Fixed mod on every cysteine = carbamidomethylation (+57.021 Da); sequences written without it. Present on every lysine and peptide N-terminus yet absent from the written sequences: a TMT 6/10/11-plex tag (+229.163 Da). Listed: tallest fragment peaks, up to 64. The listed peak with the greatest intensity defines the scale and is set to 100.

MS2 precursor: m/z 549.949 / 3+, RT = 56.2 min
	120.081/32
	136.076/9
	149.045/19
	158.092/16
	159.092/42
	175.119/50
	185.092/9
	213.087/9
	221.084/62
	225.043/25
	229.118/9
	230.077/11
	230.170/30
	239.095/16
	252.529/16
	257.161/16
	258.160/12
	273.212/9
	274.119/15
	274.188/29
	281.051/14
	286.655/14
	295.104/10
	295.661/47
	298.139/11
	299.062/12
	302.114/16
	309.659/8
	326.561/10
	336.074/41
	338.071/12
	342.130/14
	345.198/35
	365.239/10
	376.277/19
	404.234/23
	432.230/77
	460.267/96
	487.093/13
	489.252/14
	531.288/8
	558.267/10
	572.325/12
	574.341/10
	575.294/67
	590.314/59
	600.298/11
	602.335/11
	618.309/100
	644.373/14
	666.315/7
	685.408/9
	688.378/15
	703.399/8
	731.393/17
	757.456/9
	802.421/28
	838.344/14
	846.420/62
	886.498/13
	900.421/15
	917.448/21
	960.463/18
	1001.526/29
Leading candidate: DSWLDNIDWVR 0.99
Modified residues: only the fixed ones; Formula: C72[13C]4H111N18[15N]O22; Monoisotopic mass: 1646.8256 Da; Matched intensity: 60%
Interpreted peaks:
y1-NH3 158.092
imm(W) 159.092
y1 175.119
LD internal 229.118
DN internal 230.077
cleaved tag 230.170
y2-NH3 257.161
SW internal 274.119
y2 274.188
DW internal 302.114
b1 345.198
a2 404.234
b2 432.230
y3 460.267
y4-NH3 558.267
y4 575.294
a3 590.314
b3-H2O 600.298
b3 618.309
y5 688.378
a4 703.399
b4 731.393
y6 802.421
b5 846.420
y7-NH3 900.421
y7 917.448
b6 960.463

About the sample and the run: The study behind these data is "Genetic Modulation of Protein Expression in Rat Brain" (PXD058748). Origin (species): Rattus norvegicus. Recorded for this sample: material: whole brain. The digesting enzyme was trypsin. Recorded with HCD fragmentation (instrument: Orbitrap Fusion).